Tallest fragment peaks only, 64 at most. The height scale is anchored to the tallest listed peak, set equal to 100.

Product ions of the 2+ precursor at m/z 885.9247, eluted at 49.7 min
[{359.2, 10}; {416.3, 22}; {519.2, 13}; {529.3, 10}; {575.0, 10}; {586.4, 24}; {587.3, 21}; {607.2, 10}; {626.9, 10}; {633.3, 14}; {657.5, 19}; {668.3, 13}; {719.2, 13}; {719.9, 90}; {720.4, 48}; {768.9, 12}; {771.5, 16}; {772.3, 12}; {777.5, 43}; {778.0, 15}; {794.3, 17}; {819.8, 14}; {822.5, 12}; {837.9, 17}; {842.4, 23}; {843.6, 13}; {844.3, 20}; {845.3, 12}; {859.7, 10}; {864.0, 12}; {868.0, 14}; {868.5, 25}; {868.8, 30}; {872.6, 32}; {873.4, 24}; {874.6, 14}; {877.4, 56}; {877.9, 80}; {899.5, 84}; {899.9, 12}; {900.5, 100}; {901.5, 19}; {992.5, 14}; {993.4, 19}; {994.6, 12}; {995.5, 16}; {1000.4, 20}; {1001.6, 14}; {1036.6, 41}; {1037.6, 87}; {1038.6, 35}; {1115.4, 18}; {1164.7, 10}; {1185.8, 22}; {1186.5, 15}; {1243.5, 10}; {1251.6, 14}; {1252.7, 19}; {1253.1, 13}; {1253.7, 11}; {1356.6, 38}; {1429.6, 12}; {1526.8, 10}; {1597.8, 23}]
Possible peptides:
* FADGESQHGANAGLGIAR | 99%
Share of listed intensity explained: 31%
Cleavages seen: 12 of 17
Organism: Prymnesium parvum
Residues whose order the peaks leave open: F1-D3, G4-E5, I16-R18
Peaks accounted for:
359.2 y(3)
416.3 y(4)
529.3 y(5)
586.4 y(6)
607.2 b(6)
657.5 y(7)
719.9 y(15)++
771.5 y(8)
842.4 y(9)
843.6 y(9) 13C
877.4 prec-H2O++
899.5 y(10)
1000.4 b(10)
1001.6 b(10) 13C
1036.6 y(11)
1164.7 y(12)
1251.6 y(13)

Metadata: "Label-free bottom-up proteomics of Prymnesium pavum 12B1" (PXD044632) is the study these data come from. The sample material stems from Prymnesium parvum. The sample: strain: 12B1; material: lyophilized cell pellet; extract: tryptic peptides (urea/SDS lysate). Proteolysis was carried out with trypsin. Which instrument and fragmentation? Orbitrap Fusion and CID. Fragment masses are of low resolution, good to about 0.5 m/z.